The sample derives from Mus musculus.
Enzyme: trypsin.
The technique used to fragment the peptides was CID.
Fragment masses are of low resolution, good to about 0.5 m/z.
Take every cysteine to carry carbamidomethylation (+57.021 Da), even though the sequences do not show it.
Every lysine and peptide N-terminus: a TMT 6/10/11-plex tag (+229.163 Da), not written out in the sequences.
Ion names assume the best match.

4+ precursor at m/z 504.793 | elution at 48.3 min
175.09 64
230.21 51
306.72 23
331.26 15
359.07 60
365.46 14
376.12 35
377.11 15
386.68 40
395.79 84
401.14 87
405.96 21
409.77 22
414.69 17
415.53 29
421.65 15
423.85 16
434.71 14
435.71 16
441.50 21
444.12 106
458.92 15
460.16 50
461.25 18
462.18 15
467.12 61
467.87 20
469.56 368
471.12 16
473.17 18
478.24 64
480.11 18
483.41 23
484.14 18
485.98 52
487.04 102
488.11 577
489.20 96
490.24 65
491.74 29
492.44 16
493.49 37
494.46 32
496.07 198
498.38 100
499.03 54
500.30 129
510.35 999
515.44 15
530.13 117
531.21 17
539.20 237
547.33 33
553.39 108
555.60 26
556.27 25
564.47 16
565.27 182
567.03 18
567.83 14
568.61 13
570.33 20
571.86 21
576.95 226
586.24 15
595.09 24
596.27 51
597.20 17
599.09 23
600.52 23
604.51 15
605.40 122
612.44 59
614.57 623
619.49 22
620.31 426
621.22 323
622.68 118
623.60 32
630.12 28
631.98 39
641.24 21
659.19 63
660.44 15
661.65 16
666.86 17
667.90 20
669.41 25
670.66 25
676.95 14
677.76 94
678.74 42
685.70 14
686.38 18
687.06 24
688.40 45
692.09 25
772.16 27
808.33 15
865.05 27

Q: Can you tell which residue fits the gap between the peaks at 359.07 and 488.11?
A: The gap comes to 129.04. The residue that fits is glutamate (E), residue mass 129.04.

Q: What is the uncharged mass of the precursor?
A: 2015.143 Da, obtained as 4 × (m/z − 1.00728).

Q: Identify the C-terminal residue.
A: Arginine (R).

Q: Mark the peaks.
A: 175.09 [y1 +R], 401.14 [y3 +IL], 530.13 [y4 +E], 659.19 [y5 +E], 565.27 [y7^2+ +KL], 510.35 [y10^3+ +QRD], 553.39 [y11^3+ +E], 359.07 [b1 +E], 488.11 [b2 +E], 444.12 [b5^2+ +QRD], 539.20 [b9^3+], 865.05 [b10^2+ +I], 576.95 [b10^3+], 641.24 [y5-H2O], 460.16 [a2], 622.68 [y8^2+ or b6^2+], 500.30 [precursor-H2O^4+], 489.20 [b2 isotope], 531.21 [y4 isotope]

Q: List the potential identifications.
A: EEQRDKLEEILR - 0.98